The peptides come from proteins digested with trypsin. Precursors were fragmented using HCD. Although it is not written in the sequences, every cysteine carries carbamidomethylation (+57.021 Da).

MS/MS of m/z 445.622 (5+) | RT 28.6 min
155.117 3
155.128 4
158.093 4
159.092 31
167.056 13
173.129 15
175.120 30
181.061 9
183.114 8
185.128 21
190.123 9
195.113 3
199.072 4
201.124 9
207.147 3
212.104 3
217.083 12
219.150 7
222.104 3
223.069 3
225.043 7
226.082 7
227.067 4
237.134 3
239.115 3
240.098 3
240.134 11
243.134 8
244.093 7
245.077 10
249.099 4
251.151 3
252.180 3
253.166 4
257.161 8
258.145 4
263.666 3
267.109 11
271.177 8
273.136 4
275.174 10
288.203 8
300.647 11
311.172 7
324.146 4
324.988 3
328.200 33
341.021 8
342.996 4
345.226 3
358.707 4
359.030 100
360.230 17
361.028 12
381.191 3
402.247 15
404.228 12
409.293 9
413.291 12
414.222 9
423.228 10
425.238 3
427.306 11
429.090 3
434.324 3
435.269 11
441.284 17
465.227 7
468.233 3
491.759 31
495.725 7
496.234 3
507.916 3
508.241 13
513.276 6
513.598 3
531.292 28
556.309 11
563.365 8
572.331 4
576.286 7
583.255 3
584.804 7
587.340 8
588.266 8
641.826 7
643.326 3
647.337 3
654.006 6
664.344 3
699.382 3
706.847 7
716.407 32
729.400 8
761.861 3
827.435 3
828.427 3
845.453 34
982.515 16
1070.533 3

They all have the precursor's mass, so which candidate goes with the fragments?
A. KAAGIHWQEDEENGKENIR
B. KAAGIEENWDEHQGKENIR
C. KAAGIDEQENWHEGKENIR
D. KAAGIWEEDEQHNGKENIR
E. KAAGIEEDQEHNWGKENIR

C fits best. The matched b and y ions number 9 for A, 9 for B, 16 for C, 9 for D and 10 for E.

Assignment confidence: 0.99
Ion assignments: y_1 +R at 175.120 | y_2 +I at 288.203 | y_3 +N at 402.247 | y_4 +E at 531.292 | y_6 +GK at 716.407 | y_6²⁺ at 358.707 | y_7 +E at 845.453 | y_7²⁺ at 423.228 | y_8 +H at 982.515 | y_8²⁺ at 491.759 | y_9²⁺ +W at 584.804 | y_10²⁺ +N at 641.826 | b_3 +KAA at 271.177 | b_4 +G at 328.200 | b_5 +I at 441.284 | b_6 +D at 556.309 | y_1-NH3 at 158.093 | y_4-H2O at 513.276 | y_6-NH3 at 699.382 | y_7-H2O at 827.435 | y_7-NH3 at 828.427 | y_7-H2O²⁺ at 414.222 | y_9-NH3²⁺ at 576.286 | y_12-NH3²⁺ at 761.861 | b_2-NH3 at 183.114 | b_3-H2O at 253.166 | b_4-NH3 at 311.172 | a_5 at 413.291 | W immonium at 159.092